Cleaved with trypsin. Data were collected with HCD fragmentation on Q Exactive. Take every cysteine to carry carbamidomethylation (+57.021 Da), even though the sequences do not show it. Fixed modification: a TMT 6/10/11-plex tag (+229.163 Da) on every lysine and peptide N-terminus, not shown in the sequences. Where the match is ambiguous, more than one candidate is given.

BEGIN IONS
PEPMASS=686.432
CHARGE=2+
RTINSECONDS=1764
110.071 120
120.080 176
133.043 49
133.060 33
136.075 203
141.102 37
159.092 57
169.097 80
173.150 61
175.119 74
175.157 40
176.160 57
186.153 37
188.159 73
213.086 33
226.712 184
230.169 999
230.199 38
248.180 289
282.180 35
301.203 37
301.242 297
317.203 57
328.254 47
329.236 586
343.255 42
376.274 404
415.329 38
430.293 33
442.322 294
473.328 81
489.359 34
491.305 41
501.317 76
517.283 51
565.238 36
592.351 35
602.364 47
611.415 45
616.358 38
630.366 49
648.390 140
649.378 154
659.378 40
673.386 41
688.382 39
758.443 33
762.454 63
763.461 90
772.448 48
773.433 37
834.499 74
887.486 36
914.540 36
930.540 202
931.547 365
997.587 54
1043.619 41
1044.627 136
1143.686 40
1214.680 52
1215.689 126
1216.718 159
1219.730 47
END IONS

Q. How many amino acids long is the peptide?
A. Residue count: 9.

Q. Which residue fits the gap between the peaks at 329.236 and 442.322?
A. The separation is 113.086, consistent with leucine or isoleucine (L/I) at residue mass 113.084.

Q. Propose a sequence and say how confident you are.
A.
1) VLPALGTDK (0.99)

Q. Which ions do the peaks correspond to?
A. 230.169 [tag ion]; 282.180 [LPA internal]; 301.242 [a1]; 329.236 [b1]; 376.274 [y1]; 442.322 [b2]; 491.305 [y2]; 592.351 [y3]; 649.378 [y4]; 762.454 [y5]; 930.540 [y7]; 1043.619 [y8]